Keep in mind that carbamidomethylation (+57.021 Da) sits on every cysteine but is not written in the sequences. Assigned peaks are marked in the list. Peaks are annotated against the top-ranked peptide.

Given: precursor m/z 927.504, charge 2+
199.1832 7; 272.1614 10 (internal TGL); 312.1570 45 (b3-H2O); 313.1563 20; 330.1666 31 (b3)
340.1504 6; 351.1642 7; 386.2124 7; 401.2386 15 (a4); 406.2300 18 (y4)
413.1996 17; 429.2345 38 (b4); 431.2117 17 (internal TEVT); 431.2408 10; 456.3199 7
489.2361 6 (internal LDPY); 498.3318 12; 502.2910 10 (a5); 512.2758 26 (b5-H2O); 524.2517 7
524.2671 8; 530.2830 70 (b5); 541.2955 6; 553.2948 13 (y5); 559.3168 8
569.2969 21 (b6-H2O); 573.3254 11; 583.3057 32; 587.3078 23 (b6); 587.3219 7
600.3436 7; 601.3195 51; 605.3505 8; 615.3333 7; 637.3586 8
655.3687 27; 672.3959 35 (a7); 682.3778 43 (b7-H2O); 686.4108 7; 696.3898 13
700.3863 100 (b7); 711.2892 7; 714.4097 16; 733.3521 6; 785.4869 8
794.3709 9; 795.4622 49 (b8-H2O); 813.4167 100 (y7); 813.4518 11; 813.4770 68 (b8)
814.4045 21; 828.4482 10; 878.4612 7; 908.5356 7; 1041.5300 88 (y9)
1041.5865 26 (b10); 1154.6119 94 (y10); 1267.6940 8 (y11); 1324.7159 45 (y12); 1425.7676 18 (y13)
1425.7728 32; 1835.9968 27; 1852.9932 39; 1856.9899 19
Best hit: VTEVTGLLLDPYFSATK
Chance of being right: 99%
Mods: none
Monoisotopic mass: 1852.9822 Da
Matched intensity: 66%
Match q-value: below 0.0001
Protein: Glycerol kinase (glpK, A0A0H3C917)
Residues: 123-139
Precursor neutral mass: 1852.993 Da
Residues whose order the peaks leave open: V1-E3, L9-D10, P11-Y12, S14-K17

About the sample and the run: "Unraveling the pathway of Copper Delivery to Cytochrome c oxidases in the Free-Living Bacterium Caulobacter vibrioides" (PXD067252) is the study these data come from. Sample species: Caulobacter vibrioides NA1000. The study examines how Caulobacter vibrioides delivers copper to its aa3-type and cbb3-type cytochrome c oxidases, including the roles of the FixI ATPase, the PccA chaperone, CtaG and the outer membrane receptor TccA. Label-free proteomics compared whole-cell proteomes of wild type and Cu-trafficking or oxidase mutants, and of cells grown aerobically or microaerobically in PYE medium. Recorded for this sample: strain: NA1000; material: whole cells. Proteins were cut into peptides with trypsin. Measurements were performed with timsTOF Pro as the instrument.